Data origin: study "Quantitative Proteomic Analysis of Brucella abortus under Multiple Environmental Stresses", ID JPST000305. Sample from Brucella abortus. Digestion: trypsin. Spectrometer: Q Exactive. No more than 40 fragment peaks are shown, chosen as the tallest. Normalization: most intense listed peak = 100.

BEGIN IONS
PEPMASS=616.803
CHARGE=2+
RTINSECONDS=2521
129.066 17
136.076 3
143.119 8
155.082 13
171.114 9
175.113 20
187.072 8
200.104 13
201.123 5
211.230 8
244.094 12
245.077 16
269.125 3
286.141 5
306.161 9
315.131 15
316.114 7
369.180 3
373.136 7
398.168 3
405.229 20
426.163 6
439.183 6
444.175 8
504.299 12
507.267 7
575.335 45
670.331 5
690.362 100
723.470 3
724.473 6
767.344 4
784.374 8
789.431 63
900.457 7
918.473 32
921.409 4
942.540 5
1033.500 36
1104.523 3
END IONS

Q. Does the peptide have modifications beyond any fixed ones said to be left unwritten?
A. No.

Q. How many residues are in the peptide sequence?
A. A total of 12 residues.

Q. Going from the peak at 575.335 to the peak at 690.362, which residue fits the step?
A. Observed difference: 115.027. Matching residue: aspartate (D). Residue mass: 115.027.

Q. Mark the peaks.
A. 129.066 = b2, 143.119 = internal AV-CO, 171.114 = internal AV, 187.072 = internal AD, 200.104 = b3, 244.094 = internal GAD, 245.077 = internal DE, 286.141 = internal VDA, 306.161 = y2, 315.131 = b4, 316.114 = internal ADE, 373.136 = internal GADE, 405.229 = y3, 426.163 = b5-H2O, 444.175 = b5, 504.299 = y4, 575.335 = y5, 690.362 = y6, 789.431 = y7, 900.457 = y8-H2O, 918.473 = y8, 1033.500 = y9

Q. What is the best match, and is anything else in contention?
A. AGADEVDAVVMR
Estimated confidence: 99%

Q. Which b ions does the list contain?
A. b2, b3, b4 and b5.

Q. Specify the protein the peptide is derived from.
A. PmbA (pmbA, Q579N4), residues 24 to 35.

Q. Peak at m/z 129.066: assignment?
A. m/z 129.066, ion b2, the first 2 residues (AG), charge 1+.

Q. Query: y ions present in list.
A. y2, y3, y4, y5, y6, y7, y8 and y9.